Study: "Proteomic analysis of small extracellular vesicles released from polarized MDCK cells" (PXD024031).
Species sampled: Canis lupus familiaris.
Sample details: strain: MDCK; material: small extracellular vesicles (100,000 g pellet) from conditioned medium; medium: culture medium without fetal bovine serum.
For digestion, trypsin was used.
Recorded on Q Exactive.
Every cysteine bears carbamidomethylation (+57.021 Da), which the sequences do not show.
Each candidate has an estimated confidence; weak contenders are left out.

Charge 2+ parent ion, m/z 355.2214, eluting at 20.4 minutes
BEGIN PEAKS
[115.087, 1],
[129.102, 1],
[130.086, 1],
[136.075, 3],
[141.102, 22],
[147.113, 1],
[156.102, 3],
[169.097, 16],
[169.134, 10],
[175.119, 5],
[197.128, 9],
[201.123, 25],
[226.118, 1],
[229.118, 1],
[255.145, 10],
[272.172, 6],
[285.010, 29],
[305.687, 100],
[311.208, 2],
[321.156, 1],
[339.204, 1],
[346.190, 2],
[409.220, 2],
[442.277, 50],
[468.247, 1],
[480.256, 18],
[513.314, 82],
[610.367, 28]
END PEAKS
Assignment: VPAGLPR [almost certain]
Mass error: -0.0 ppm; Backbone bonds with an ion: 5 of 6; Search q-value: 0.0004; Observed mass: 708.428 Da; Order taken from the database: G4-L5
Fragment ions:
175.119: y1 +R
272.172: y2 +P
442.277: y4 +GL
513.314: y5 +A
610.367: y6 +P
305.687: y6^2
197.128: b2 +VP
255.145: y2-NH3
169.134: a2
141.102: int PA-CO
169.097: int PA
226.118: int PAG
339.204: int PAGL